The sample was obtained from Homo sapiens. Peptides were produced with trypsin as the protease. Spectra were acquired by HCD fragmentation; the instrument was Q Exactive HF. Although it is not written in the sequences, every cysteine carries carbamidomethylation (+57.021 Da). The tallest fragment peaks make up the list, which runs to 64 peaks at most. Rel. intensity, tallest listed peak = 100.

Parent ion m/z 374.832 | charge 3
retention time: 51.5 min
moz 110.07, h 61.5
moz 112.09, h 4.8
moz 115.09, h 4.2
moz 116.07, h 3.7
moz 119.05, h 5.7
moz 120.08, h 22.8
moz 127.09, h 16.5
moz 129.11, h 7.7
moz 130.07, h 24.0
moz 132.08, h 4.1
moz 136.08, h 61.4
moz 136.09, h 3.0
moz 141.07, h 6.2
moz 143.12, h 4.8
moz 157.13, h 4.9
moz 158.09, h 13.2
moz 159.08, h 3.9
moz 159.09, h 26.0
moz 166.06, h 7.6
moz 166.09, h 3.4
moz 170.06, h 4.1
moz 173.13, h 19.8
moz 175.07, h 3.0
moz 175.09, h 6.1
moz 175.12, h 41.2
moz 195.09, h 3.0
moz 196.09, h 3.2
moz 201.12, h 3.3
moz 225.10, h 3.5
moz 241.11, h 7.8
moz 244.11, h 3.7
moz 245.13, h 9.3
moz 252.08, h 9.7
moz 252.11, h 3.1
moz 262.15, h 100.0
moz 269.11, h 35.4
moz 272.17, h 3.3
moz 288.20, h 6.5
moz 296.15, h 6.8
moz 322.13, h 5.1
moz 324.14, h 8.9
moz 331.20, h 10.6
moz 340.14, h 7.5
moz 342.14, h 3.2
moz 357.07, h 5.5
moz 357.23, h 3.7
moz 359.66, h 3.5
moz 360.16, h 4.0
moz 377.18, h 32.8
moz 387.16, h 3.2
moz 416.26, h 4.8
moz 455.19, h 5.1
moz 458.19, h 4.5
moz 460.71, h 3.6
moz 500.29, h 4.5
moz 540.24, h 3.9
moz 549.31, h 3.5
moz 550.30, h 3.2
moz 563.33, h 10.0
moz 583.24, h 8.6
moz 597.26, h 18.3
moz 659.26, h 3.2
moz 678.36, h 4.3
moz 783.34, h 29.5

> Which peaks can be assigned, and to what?
175.12 [y1], 262.15 [y2], 377.18 [y3], 540.24 [y4], 597.26 [y5], 783.34 [y6], 460.71 [y7^2], 340.14 [b3], 583.24 [b5], 158.09 [y1-17], 245.13 [y2-17], 322.13 [b3-18], 175.09 [a2], 241.11 [int(MH-28)], 244.11 [int(WG)], 269.11 [int(MH)], 296.15 [int(HW-28)], 324.14 [int(HW)], 455.19 [int(MHW)], 110.07 [immonium H], 112.09 [immonium R-17], 136.08 [immonium Y], 159.09 [immonium W]

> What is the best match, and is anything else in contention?
AMHWGYDSR
Estimated probability: 99%